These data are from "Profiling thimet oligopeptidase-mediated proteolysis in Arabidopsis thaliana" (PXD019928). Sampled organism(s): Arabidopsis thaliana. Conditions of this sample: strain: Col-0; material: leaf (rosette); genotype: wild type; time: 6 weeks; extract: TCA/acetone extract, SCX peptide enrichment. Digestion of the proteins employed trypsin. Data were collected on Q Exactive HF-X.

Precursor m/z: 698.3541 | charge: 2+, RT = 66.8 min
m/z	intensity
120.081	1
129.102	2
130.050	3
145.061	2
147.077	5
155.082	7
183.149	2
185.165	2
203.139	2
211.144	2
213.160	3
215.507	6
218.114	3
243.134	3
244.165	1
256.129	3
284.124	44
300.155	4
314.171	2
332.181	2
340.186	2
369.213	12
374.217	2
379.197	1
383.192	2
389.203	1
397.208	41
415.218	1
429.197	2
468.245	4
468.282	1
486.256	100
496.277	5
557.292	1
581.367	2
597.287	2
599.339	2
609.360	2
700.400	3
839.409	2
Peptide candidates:
1. PAPTTEIEPIEAQ (70%)
Peak labels: y1 = 147.08; y2 = 218.11; y5 = 557.29; b5 = 468.25; b6 = 597.29; b8 = 839.41; y1-NH3 = 130.05